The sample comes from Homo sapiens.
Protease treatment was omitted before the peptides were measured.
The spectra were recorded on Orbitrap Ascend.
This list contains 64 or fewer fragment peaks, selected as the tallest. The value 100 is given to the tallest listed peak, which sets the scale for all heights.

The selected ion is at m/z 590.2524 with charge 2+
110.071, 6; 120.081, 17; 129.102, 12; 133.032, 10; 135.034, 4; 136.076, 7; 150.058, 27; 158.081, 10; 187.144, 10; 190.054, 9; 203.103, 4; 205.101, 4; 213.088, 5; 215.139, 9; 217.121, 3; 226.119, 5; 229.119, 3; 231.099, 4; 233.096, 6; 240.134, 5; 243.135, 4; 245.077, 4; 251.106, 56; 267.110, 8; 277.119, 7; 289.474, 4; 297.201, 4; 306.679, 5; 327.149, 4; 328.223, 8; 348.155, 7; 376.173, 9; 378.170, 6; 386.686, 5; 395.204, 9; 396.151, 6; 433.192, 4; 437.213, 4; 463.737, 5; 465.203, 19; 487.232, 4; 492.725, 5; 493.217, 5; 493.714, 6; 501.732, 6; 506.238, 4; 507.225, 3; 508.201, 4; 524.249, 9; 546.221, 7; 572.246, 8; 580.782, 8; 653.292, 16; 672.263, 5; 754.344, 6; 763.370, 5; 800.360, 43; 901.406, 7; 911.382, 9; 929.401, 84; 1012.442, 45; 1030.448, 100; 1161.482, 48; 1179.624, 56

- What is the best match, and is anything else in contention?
  #1 KEHEEFETM (near certain)

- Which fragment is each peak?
  y1 at 150.058, y2 at 251.106, b3 at 395.204, b4 at 524.249, b5 at 653.292, b5(2+) at 327.149, b6 at 800.360, b7 at 929.401, b7(2+) at 465.203, b8 at 1030.448, y2-H2O at 233.096, b2-H2O at 240.134, b4-H2O at 506.238, b4-NH3 at 507.225, b7-H2O at 911.382, b8-H2O at 1012.442, a7 at 901.406, internal ET-CO at 203.103, internal ET-H2O at 213.088, internal ET at 231.099, internal EH at 267.110, internal EF at 277.119, internal EHE at 396.151, imm. H at 110.071, imm. F at 120.081

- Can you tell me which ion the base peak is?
  The signal at m/z 1030.448 is annotated b8: the first 8 residues (KEHEEFET), charge 1+.